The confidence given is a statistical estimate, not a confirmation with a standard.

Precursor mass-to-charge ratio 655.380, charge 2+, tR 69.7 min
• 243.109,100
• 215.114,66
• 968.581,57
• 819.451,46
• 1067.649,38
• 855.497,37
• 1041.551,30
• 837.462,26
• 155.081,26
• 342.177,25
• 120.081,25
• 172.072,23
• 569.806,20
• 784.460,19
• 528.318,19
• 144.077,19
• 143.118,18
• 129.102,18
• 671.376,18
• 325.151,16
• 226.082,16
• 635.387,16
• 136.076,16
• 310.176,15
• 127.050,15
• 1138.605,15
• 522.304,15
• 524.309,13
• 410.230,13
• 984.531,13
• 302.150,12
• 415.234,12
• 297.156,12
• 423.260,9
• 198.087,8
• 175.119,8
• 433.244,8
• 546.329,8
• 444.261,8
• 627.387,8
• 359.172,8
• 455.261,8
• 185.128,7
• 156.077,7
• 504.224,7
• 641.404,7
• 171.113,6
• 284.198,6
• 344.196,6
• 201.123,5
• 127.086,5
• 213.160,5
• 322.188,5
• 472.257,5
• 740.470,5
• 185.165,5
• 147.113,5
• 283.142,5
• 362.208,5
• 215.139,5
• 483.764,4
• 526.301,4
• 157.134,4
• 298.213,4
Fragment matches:
120.081  imm(F)
129.102  y1-H2O
136.076  imm(Y)
143.118  internal AV-CO
144.077  a1
147.113  y1
157.134  internal LA-CO
171.113  internal AV
172.072  b1
185.128  internal LA
185.165  internal VL-CO
213.160  internal VL
215.114  a2
215.139  internal TI
226.082  b2-NH3
243.109  b2
284.198  internal AVL
298.213  internal LAI
310.176  y2
325.151  b3-NH3
342.177  b3
344.196  internal IFT-H2O
362.208  internal IFT
423.260  y3
433.244  internal AIFT
455.261  b4
524.309  y4
526.301  b5
671.376  y5
784.460  y6
855.497  y7
968.581  y8
1067.649  y9
Plausible peptides:
#1 [+57.0215]-NAVLAIFTIYK - 80%
#2 none of these - 20%

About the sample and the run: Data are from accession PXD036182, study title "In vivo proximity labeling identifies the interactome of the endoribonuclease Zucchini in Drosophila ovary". The sample analysed here came from Drosophila melanogaster. The sample: material: ovary; genotype: transgenic Zucchini-TurboID; treatment: bait: Zucchini-TurboID; extract: streptavidin-enriched biotinylated peptides. The digest was prepared with trypsin. MS2 spectra: HCD, acquired on Orbitrap Eclipse.